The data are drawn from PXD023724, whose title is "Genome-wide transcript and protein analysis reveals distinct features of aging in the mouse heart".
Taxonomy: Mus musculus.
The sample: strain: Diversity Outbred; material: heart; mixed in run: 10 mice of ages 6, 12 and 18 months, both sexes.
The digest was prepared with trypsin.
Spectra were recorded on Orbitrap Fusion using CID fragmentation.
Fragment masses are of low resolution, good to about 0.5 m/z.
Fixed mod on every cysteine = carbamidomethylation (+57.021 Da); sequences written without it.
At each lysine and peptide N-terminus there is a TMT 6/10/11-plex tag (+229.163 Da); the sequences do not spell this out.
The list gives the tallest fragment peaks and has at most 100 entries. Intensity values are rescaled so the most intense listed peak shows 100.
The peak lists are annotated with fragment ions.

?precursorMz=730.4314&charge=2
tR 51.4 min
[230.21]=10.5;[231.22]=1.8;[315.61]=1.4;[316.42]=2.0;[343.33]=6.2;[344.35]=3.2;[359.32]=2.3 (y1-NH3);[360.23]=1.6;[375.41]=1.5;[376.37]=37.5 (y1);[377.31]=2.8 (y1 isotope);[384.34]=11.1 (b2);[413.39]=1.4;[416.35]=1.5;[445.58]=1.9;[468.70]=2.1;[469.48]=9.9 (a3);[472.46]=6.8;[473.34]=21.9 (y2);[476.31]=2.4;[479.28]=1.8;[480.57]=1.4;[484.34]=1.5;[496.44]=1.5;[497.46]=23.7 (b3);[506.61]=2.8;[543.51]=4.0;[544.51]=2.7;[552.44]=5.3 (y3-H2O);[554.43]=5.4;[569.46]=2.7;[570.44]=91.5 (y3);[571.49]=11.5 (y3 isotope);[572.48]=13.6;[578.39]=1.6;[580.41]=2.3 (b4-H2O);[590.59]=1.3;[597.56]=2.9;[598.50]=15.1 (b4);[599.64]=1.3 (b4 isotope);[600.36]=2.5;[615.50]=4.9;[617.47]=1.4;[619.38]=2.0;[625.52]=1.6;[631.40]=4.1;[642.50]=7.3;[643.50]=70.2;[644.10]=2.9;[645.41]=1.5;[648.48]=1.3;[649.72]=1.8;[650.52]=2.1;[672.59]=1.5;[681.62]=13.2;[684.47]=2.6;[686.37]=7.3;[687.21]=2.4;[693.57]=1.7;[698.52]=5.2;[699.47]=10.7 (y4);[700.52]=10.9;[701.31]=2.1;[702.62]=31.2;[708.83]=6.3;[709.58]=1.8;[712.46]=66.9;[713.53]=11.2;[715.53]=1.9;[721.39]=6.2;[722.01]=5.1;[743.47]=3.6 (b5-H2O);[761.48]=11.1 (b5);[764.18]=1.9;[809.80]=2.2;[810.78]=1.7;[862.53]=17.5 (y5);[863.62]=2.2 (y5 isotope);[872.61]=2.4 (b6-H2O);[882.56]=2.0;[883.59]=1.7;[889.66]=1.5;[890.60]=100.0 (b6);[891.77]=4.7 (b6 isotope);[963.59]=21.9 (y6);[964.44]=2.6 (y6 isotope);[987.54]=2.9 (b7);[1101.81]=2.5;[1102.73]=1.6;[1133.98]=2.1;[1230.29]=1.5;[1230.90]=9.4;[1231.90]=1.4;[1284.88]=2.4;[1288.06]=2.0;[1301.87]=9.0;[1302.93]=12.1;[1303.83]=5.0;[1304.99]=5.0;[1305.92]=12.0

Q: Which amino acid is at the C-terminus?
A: K (lysine).

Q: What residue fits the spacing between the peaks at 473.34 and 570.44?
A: The gap equals 97.10 and corresponds to proline (P), which has a residue mass of 97.05.

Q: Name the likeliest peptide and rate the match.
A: PGITYEPPK
Estimated confidence: 99%
Other contenders: none

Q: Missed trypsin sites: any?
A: No site was missed.

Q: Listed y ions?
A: y1, y2, y3, y4, y5 and y6.